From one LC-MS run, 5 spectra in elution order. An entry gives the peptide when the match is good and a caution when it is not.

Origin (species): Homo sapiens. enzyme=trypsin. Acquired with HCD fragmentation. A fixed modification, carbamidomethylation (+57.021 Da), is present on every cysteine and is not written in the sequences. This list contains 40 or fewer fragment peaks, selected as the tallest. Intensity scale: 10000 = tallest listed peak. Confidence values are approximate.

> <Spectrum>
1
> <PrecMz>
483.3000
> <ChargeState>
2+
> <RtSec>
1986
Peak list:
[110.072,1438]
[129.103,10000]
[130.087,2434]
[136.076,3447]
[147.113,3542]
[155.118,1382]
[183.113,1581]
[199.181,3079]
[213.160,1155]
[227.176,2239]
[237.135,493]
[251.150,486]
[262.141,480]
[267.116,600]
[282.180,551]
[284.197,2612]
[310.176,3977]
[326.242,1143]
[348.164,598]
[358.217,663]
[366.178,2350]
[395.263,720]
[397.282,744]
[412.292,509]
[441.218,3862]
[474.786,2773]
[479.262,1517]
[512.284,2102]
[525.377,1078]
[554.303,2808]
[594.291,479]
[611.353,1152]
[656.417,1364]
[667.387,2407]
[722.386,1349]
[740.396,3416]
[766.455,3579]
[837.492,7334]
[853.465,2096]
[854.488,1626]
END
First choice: KAVLIMYK 90%
PTMs: none
Observed mass: 964.585 Da
Order not shown by the fragments: none
Identified fragments: y1 = 147.113; y2 = 310.176; y3 = 441.218; y4 = 554.303; y5 = 667.387; y6 = 766.455; y7 = 837.492; b4 = 412.292; b5 = 525.377; b6 = 656.417; y1-H2O = 129.103; y1-NH3 = 130.087; b2-NH3 = 183.113; b3-NH3 = 282.180; b4-NH3 = 395.263; prec-NH3++ = 474.786; internal LI-CO = 199.181; internal VL = 213.160; internal LI = 227.176; internal AVL = 284.197; internal VLI = 326.242; internal LIM = 358.217; internal AVLI = 397.282; imm(Y) = 136.076

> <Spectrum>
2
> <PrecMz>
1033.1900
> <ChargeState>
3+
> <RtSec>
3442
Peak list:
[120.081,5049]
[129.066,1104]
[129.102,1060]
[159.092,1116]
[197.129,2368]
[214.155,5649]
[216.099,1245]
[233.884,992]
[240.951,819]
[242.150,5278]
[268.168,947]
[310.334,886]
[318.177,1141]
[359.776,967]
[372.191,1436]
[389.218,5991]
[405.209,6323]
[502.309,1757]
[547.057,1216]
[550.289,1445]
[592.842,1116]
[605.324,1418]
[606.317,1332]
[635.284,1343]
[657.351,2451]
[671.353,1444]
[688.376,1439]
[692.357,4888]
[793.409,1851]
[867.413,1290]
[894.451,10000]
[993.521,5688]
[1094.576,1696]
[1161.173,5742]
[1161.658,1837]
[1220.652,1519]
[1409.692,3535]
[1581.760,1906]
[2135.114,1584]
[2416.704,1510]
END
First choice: QIFLWDVN[Deamidated]TLTALTASNNTVTTSSLSGNK 80%; else QIFLWDVNTLTALTASNNTVTTSSLSGNK via the M+1 peak 10%
Either deamidation, or the instrument picked a heavier isotope.
Observed mass: 3096.548 Da
Identified fragments, taking the likeliest candidate: y3 = 318.177; y4 = 405.209; y6 = 605.324; y7 = 692.357; y8 = 793.409; y9 = 894.451; y10 = 993.521; y11 = 1094.576; y14 = 1409.692; y16 = 1581.760; b2 = 242.150; b3 = 389.218; b4 = 502.309; b5 = 688.376; y1-H2O = 129.102; b3-NH3 = 372.191; b5-NH3 = 671.353; a2 = 214.155; internal NT = 216.099; imm(F) = 120.081; imm(W) = 159.092

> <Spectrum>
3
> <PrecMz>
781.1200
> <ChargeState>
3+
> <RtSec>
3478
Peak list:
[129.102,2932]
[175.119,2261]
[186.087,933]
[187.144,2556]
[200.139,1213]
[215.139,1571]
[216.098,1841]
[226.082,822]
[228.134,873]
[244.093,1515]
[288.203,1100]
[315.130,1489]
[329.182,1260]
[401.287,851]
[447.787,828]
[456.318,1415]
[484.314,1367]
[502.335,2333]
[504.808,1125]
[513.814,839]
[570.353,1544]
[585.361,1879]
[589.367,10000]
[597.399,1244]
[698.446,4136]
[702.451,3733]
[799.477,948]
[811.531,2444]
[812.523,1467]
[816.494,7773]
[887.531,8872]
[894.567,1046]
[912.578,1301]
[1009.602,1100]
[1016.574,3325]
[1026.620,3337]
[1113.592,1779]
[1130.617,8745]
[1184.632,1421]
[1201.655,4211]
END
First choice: TLKLEILTNLANEANISTLLR via the M+1 peak 90%
PTMs: none
Observed mass: 2340.338 Da (M+1 peak)
Order not shown by the fragments: T1-L2, K3-L4
Identified fragments: y1 = 175.119; y2 = 288.203; y3 = 401.287; y4 = 502.335; y5 = 589.367; y6 = 702.451; y7 = 816.494; y8 = 887.531; y9 = 1016.574; y10 = 1130.617; y11 = 1201.655; b2 = 215.139; b4 = 456.318; b5 = 585.361; b6 = 698.446; b7 = 811.531; b8 = 912.578; b9 = 1026.620; b9++ = 513.814; b10++ = 570.353; y10-NH3 = 1113.592; y11-NH3 = 1184.632; b8-H2O = 894.567; b8-H2O++ = 447.787; b9-NH3 = 1009.602; b9-H2O++ = 504.808; a2 = 187.144; internal AN = 186.087; internal NL-CO = 200.139; internal TN = 216.098; internal NE-H2O = 226.082; internal NL = 228.134; internal NE = 244.093; internal ANE = 315.130; internal LTN = 329.182; internal LKLE = 484.314

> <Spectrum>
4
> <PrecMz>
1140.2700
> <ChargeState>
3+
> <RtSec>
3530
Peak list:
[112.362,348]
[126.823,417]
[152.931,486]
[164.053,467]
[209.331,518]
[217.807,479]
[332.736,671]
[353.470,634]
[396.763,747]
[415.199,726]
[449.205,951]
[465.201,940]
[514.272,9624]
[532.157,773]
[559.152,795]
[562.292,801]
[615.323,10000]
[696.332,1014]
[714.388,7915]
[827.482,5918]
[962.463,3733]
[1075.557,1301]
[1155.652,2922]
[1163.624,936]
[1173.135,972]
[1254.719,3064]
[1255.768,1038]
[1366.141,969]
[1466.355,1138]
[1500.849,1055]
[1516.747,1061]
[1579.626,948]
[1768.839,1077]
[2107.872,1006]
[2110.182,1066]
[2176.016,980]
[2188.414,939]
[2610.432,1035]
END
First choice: IWDVADYVIPAQGENVFFVVTNLIVTPNQR via the M+1 peak 90%
PTMs: none
Observed mass: 3417.788 Da (M+1 peak)
Order not shown by the fragments: I1-D3, A5-V8, P10-F17, F18-V19, T21-L23, T26-R30
Identified fragments: y5 = 615.323; y6 = 714.388; y7 = 827.482; y10 = 1155.652; y11 = 1254.719; y13 = 1500.849; b3 = 415.199; b4 = 514.272; b8 = 962.463; b9 = 1075.557; y21-NH3++ = 1163.624; internal VADY = 449.205

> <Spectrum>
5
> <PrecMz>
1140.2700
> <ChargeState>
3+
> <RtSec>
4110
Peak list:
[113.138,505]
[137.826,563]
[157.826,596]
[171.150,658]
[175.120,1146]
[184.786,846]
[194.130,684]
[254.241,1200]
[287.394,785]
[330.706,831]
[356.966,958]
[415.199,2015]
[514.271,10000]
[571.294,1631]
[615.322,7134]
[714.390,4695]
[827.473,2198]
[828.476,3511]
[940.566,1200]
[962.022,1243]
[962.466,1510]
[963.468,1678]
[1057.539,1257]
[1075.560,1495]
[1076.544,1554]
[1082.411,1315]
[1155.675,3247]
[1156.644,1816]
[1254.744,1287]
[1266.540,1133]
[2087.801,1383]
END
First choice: IWDVADYVIPAQGENVFFVVTN[Deamidated]LIVTPNQR 50%; else IWDVADYVIPAQGENVFFVVTNLIVTPNQR via the M+1 peak 40%
Observed mass: 3417.788 Da
Identified fragments, taking the likeliest candidate: y1 = 175.120; y5 = 615.322; y6 = 714.390; y7 = 827.473; y8 = 940.566; y10 = 1156.644; b3 = 415.199; b4 = 514.271; b8 = 962.466; b9 = 1075.560; b9-H2O = 1057.539; b8 isotope = 963.468